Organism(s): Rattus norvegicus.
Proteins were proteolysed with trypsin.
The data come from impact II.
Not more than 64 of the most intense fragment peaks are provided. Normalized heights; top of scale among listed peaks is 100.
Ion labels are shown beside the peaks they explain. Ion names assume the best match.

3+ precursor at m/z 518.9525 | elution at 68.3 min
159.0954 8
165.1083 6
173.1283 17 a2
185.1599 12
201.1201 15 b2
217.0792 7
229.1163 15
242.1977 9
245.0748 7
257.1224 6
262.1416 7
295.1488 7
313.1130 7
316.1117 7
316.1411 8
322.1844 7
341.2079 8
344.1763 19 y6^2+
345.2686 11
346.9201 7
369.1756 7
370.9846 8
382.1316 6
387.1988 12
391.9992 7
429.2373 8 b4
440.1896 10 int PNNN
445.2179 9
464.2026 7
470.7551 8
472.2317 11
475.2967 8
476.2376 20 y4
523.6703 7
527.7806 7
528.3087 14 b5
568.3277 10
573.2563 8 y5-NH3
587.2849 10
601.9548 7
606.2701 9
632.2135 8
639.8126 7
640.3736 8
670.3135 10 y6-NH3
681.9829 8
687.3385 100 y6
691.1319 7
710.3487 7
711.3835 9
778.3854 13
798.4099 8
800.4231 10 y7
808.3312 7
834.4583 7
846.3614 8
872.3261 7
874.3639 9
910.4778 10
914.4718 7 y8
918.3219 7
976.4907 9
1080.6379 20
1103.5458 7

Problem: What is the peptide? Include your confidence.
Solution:
  SIDLVINLPNNNTK | 99%